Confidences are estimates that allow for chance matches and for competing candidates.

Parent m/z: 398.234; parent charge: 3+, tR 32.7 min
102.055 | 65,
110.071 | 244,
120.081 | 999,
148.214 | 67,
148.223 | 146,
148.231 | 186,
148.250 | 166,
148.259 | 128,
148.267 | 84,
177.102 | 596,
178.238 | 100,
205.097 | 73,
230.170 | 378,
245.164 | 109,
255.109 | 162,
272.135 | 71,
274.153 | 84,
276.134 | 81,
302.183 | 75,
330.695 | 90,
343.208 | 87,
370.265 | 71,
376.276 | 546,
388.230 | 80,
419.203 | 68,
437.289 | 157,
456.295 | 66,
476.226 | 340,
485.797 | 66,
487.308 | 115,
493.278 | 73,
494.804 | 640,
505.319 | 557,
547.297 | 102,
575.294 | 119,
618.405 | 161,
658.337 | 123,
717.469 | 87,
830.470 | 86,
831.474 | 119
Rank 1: GFDRVLEK[TMT6plex]
Probability: 99%
PTMs: a TMT 6/10/11-plex tag on K8; Formula: C51[13C]4H90N13[15N]O15; Theoretical neutral mass: 1191.6815 Da; Backbone bonds with an ion: 6 of 7; From protein: Thioesterase domain-containing protein (ACOT13, A0ABI7ZDU6); Organism: Felis catus; Order not shown by the fragments: G1-F2
Matched peaks:
y1 +K[TMT6plex]	376.28
y2 +E	505.32
y3 +L	618.41
y4 +V	717.47
y5++ +R	437.29
y6++ +D	494.80
b2 +GF	205.10
b4 +DR	476.23
b5 +V	575.29
y2-H2O	487.31
y6-H2O++	485.80
a2	177.10
a5	547.30
internal-DR	272.14
internal-FDR	419.20
E immonium	102.06
F immonium	120.08
intact tag	230.17

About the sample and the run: Organism: Felis catus. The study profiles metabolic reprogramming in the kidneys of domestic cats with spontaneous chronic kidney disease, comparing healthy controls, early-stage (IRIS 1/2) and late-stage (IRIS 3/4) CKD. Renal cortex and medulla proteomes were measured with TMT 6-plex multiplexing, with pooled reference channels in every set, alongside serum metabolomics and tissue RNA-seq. Conditions of this sample: material: kidney medulla. Peptides were generated by digestion with trypsin. MS instrument: Orbitrap Fusion Lumos.